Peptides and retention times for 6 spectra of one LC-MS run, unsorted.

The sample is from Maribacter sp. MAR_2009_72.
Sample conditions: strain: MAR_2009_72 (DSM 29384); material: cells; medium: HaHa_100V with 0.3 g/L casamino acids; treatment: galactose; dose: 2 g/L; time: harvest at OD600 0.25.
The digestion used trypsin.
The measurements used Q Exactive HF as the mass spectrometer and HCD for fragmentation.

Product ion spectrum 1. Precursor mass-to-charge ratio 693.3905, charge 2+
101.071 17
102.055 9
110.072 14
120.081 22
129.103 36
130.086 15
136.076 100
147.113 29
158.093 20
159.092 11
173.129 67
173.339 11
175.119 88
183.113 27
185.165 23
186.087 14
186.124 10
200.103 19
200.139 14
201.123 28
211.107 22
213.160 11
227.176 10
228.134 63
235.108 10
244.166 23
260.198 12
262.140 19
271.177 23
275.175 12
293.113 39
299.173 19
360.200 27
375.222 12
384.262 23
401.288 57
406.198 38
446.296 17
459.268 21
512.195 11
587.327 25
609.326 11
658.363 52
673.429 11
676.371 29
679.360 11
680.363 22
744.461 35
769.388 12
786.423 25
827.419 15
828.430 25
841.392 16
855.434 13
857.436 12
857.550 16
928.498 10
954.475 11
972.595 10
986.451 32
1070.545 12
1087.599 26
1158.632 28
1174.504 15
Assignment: INADDIANISVLK
Est. probability: 90%
Lower-ranked matches: none close
Fragment ions: 129.103 is y1-H2O | 130.086 is y1-NH3 | 147.113 is y1 | 200.139 is a2 | 211.107 is b2-NH3 | 228.134 is b2 | 260.198 is y2 | 271.177 is a3 | 299.173 is b3 | 446.296 is y4 | 512.195 is b5-NH3 | 673.429 is y6 | 744.461 is y7 | 857.550 is y8 | 1087.599 is y10 | 1158.632 is y11
RT (min): 56.0

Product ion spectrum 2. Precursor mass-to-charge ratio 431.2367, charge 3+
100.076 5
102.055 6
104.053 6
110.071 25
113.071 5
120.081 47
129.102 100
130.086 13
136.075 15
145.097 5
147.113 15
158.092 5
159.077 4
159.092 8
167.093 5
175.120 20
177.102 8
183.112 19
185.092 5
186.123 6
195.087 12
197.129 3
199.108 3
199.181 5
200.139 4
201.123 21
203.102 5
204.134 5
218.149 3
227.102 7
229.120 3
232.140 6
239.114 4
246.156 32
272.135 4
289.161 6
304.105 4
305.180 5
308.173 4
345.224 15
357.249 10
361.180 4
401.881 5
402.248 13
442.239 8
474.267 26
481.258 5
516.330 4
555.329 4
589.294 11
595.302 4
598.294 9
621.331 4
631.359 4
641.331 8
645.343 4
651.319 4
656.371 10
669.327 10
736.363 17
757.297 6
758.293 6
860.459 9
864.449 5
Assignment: AKDIKFDIDAR
Est. probability: 99%
Lower-ranked matches: none close
Fragment ions: 120.081 is Imm-F | 158.092 is y1-NH3 | 175.120 is y1 | 183.112 is b2-NH3 | 200.139 is b2 | 246.156 is y2 | 361.180 is y3 | 474.267 is y4 | 589.294 is y5 | 736.363 is y6 | 864.449 is y7
Probable co-eluting peptide: TERPNAFELGR, 3+, precursor 430.56. Ions: 232.140 is y2 | 345.224 is y3 | 598.294 is b5 | 621.331 is y5 | 669.327 is b6
RT (min): 32.3

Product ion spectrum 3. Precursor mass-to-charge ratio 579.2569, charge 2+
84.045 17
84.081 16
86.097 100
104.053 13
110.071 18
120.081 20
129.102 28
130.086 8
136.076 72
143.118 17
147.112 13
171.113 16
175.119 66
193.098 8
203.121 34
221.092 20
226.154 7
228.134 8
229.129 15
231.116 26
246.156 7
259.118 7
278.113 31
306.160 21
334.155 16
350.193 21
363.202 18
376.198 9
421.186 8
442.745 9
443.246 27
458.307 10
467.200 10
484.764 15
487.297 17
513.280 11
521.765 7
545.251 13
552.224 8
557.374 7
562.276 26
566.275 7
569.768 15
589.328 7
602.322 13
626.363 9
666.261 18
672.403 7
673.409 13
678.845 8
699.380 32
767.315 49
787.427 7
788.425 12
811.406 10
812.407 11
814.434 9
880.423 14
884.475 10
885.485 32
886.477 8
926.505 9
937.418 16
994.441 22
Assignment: YGGITNMMDR
Est. probability: 99%
Lower-ranked matches: none close
Fragment ions: 86.097 is Imm-L/I | 104.053 is Imm-M | 136.076 is Imm-Y | 175.119 is y1 | 193.098 is a2 | 221.092 is b2 | 228.134 is internal-GGI | 278.113 is b3 | 421.186 is y3 | 552.224 is y4 | 767.315 is y6 | 937.418 is y8 | 994.441 is y9
Probable co-eluting peptide: LGTPDDVAIVR, 2+, precursor 578.32. Ions: 171.113 is b2 | 458.307 is y4 | 557.374 is y5 | 672.403 is y6 | 787.427 is y7 | 884.475 is y8
RT (min): 42.8

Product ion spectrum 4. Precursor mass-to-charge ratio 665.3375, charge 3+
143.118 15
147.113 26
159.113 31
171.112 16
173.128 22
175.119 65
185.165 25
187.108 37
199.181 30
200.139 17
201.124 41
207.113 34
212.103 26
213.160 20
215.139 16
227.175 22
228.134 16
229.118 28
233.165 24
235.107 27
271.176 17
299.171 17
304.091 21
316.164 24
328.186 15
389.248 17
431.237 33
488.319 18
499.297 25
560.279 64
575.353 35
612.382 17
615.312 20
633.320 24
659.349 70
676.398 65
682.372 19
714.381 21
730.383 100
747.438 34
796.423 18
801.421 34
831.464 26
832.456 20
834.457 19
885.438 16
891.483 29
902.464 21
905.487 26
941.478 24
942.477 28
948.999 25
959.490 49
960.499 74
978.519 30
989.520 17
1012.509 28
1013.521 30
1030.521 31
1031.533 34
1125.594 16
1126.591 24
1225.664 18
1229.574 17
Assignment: AAGVNITSGGGMSGSATSVTIR
Est. probability: 99%
Lower-ranked matches: none close
Fragment ions: 175.119 is y1 | 228.134 is internal-AGV | 271.176 is y2-NH3 | 299.171 is b4 | 389.248 is y3 | 488.319 is y4 | 575.353 is y5 | 676.398 is y6 | 714.381 is b8 | 747.438 is y7 | 834.457 is y8 | 885.438 is b11 | 891.483 is y9 | 960.499 is y10-H2O | 978.519 is y10 | 1229.574 is b15-H2O
RT (min): 83.8

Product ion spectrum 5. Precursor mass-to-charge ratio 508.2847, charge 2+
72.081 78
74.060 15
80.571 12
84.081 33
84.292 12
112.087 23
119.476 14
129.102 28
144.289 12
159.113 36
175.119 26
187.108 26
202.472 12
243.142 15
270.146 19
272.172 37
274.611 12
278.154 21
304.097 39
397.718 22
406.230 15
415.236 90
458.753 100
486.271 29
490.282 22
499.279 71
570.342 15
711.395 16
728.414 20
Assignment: VSTGTAARPR
Est. probability: 99%
Lower-ranked matches: none close
Fragment ions: 72.081 is Imm-V | 74.060 is Imm-T | 112.087 is Imm-R-NH3 | 159.113 is a2 | 175.119 is y1 | 187.108 is b2 | 270.146 is b3-H2O | 272.172 is y2 | 406.230 is y8-H2O++ | 415.236 is y8++ | 458.753 is y9++ | 499.279 is precursor-H2O++ | 570.342 is y5 | 711.395 is y7-NH3 | 728.414 is y7
RT (min): 8.3

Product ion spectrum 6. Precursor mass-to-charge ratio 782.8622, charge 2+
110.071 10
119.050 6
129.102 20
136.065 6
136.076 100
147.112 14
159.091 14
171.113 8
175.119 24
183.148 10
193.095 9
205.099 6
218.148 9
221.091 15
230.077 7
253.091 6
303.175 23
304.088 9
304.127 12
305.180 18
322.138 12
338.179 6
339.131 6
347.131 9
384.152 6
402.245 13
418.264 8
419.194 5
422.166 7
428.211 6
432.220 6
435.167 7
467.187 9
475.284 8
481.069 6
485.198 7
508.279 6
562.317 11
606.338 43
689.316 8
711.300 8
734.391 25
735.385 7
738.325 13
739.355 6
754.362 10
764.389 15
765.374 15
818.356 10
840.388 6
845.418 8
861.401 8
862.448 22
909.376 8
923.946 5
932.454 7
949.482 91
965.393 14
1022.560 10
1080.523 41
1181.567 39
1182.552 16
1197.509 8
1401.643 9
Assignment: YGYTMSQQGFVQR
Est. probability: 99%
Lower-ranked matches: none close
Fragment ions: 136.076 is Imm-Y | 175.119 is y1 | 193.095 is a2 | 221.091 is b2 | 303.175 is y2 | 304.127 is internal-GYT-H2O | 322.138 is internal-GYT | 384.152 is b3 | 402.245 is y3 | 467.187 is b4-H2O | 485.198 is b4 | 606.338 is y5 | 734.391 is y6 | 845.418 is y7-NH3 | 862.448 is y7 | 932.454 is y8-NH3 | 949.482 is y8 | 1080.523 is y9 | 1181.567 is y10 | 1401.643 is y12
Probable co-eluting peptide: IGEVHDGAATMDWM[+15.9949]EQEQER, 3+, precursor 783.33. Ions: 171.113 is b2 | 432.220 is y3 | 689.316 is y5 | 818.356 is y6 | 965.393 is y7 | 1197.509 is b12
RT (min): 43.5